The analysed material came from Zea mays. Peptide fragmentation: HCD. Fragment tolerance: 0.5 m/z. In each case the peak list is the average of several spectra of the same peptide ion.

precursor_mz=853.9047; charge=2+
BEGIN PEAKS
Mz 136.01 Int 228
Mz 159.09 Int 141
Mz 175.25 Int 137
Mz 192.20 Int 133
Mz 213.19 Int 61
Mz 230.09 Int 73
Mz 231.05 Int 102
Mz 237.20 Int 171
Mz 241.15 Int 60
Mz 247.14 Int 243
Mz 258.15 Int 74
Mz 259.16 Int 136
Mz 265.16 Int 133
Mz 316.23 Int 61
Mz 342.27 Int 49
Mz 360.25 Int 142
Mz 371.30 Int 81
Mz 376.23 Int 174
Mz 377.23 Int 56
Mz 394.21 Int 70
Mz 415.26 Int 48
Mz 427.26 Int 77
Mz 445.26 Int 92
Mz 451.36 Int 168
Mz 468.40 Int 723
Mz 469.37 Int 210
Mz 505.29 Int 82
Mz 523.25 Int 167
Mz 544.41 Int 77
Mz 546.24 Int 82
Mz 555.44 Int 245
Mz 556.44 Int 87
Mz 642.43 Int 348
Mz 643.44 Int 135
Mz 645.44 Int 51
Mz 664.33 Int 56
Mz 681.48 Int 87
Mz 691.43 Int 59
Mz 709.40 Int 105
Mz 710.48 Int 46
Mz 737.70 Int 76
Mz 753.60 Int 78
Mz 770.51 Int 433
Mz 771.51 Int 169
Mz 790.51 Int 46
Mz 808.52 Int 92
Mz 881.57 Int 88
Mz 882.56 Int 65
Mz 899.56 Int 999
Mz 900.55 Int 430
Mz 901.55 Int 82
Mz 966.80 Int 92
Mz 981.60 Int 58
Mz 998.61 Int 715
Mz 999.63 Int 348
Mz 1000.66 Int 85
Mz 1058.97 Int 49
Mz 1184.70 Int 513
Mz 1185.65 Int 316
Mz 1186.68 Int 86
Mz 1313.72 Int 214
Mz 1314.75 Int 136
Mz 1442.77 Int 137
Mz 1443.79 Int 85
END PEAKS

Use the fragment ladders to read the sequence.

The 2+ precursor ion, m/z 853.9047, has neutral mass 1705.795 Da.

The y-ion series, read from the C-terminus, with a start of 19.018 (water plus a proton):
y1 175.25: +156.23 = R
y3 371.30: +196.05 = a gap that may be P + V (this step gives no order)
y4 468.40: +97.10 = P
y5 555.44: +87.04 = S
y6 642.43: +86.99 = S
y7 770.51: +128.08 = K/Q
y8 899.56: +129.05 = E
y9 998.61: +99.05 = V
y10 1184.70: +186.09 = W
y11 1313.72: +129.02 = E
y12 1442.77: +129.05 = E
Delta (MH+ - last y): 264.03 = a gap that may be T + Y (this step gives no order)

b ladder (N-terminus first), start = proton (1.007):
b2 265.16: +264.15 = a gap that may be T + Y (this step gives no order)
b3 394.21: +129.05 = E
b4 523.25: +129.04 = E
b5 709.40: +186.15 = W
b6 808.52: +99.12 = V

These singly charged ions give only part of the sequence: <gap 264.15>EEWVE(K/Q)SSP<gap 196.05>R.

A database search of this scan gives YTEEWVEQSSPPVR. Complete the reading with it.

264.15 Da is YT, whose residues add up to 264.111.
196.05 Da is PV, whose residues add up to 196.121.
Calculated mass 1705.795 Da; observed 1705.795 Da.

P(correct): 0.99
Labelled peaks: y1 (175.25), y3 (371.30), y4 (468.40), y5 (555.44), y6 (642.43), y7 (770.51), y8 (899.56), y9 (998.61), y10 (1184.70), y11 (1313.72), y12 (1442.77), b2 (265.16), b3 (394.21), b4 (523.25), b5 (709.40), b6 (808.52), y4-NH3 (451.36), y7-NH3 (753.60), y8-H2O (881.57), y9-NH3 (981.60), b2-H2O (247.14), b3-H2O (376.23), b4-H2O (505.29), b5-H2O (691.43), b6-H2O (790.51), a2 (237.20), immonium W (159.09), y4+i (469.37), y5+i (556.44), y6+i (643.44), b5+i (710.48), y7+i (771.51), y8+i (900.55), y9+i (999.63), y10+i (1185.65), y11+i (1314.75), y12+i (1443.79)